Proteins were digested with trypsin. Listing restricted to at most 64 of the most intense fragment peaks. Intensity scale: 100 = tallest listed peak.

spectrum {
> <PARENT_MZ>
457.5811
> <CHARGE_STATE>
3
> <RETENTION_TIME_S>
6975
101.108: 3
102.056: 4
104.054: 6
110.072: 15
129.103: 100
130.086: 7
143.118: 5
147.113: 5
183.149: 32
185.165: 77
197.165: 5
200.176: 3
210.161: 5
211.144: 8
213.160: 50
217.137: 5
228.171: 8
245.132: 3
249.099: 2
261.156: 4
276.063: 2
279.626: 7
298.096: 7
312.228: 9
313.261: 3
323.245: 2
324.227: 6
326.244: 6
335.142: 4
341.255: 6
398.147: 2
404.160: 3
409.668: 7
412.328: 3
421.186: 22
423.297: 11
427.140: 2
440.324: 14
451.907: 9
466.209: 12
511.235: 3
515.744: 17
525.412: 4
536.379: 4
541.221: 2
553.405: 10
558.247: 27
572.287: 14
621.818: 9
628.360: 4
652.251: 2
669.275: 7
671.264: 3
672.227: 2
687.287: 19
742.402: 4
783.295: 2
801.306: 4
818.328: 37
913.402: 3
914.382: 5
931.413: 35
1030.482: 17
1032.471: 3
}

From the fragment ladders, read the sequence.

Charge 3+ and m/z 457.5811 put the neutral mass of the precursor at 1369.721 Da.

Stepping through the y ions from the C-terminus, beginning from water plus a proton (19.018):
y1 147.113: +128.095 = K
y2 261.156: +114.043 = N
y3 421.186: +160.030 = C(+57.02)
y4 558.247: +137.061 = H
y5 687.287: +129.040 = E
y6 818.328: +131.041 = M
y7 931.413: +113.085 = L/I
y8 1030.482: +99.069 = V
From the final y ion to the full peptide (MH+): 340.25 = an unread stretch

b series, reading in from the N-terminus, initial value a proton (1.007):
b2 228.171: +227.164 = a gap consistent with K + V
b3 341.255: +113.084 = L/I
b4 440.324: +99.069 = V
b5 553.405: +113.081 = L/I

That gives [227.164]LVLMEHC[+57.0215]NK; these steps do not settle the rest. L is written for L/I.

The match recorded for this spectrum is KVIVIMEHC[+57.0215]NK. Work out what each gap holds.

227.164 Da is KV, whose residues add up to 227.163.
Whole peptide: calculated 1369.721 Da, measured 1369.721.

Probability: 99%
Peak assignments: [(101.108, "a1"), (102.056, "immonium E"), (104.054, "immonium M"), (110.072, "immonium H"), (129.103, "y1-H2O"), (130.086, "y1-NH3"), (147.113, "y1"), (185.165, "int VI-CO"), (200.176, "a2"), (210.161, "b2-H2O"), (211.144, "b2-NH3"), (213.160, "int VI"), (217.137, "int IM-CO"), (228.171, "b2"), (245.132, "int IM"), (261.156, "y2"), (279.626, "y4++"), (298.096, "int HC[+57.0215]"), (312.228, "int VIV"), (313.261, "a3"), (323.245, "b3-H2O"), (324.227, "b3-NH3"), (326.244, "int IVI"), (335.142, "y5-H2O++"), (341.255, "b3"), (398.147, "int MEH"), (404.160, "y3-NH3"), (409.668, "y6++"), (412.328, "a4"), (421.186, "y3"), (423.297, "b4-NH3"), (427.140, "int EHC[+57.0215]"), (440.324, "b4"), (451.907, "parent-NH3+++"), (466.209, "y7++"), (511.235, "int IMEH"), (515.744, "y8++"), (525.412, "a5"), (536.379, "b5-NH3"), (541.221, "y4-NH3"), (553.405, "b5"), (558.247, "y4"), (572.287, "y9++"), (621.818, "y10++"), (669.275, "y5-H2O"), (687.287, "y5"), (801.306, "y6-NH3"), (818.328, "y6"), (913.402, "y7-H2O"), (914.382, "y7-NH3"), (931.413, "y7"), (1030.482, "y8")]